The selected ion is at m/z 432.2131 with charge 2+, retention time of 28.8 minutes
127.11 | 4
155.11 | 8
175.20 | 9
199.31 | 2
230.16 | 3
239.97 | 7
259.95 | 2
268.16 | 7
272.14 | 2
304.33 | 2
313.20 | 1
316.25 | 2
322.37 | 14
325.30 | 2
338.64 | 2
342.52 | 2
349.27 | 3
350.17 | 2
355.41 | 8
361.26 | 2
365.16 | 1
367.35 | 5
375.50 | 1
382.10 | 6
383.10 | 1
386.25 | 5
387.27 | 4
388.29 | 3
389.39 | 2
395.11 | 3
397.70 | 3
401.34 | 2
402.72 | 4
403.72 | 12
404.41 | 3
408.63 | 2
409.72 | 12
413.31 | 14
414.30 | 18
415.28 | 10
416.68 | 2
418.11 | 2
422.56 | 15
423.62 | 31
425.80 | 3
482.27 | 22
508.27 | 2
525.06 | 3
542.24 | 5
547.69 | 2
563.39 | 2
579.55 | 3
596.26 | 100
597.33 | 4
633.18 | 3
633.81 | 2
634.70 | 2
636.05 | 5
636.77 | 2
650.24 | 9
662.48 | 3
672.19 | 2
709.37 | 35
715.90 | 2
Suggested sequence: GPINC(+57.02)FR
Assignment confidence: very strong
Formula: C37H58N12O10S | Explained intensity: 58% | Bond coverage: 6 of 6 | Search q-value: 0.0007 | Observed mass: 862.412 Da | Residues whose order the peaks leave open: none
Annotated peaks: 596.26 (y4); 709.37 (y5); 423.62 (prec-H2O++); 482.27 (y3); 322.37 (y2); 403.72 (y6++); 175.20 (y1); 355.41 (y5++); 155.11 (b2); 268.16 (b3); 542.24 (b5); 127.11 (a2); 597.33 (y4 isotope)

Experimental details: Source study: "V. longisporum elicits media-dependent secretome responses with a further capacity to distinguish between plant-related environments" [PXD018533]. The analysed material came from Verticillium longisporum. The sample: strain: Vl43; material: culture supernatant (exoproteome); medium: simulated xylem medium; time: 4 days in test medium after 4 days pre-culture. The digest was prepared with trypsin. Mass spectrometer: LTQ Orbitrap Velos. Fragmentation method: CID. MS2 resolution: low (0.5 m/z tolerance).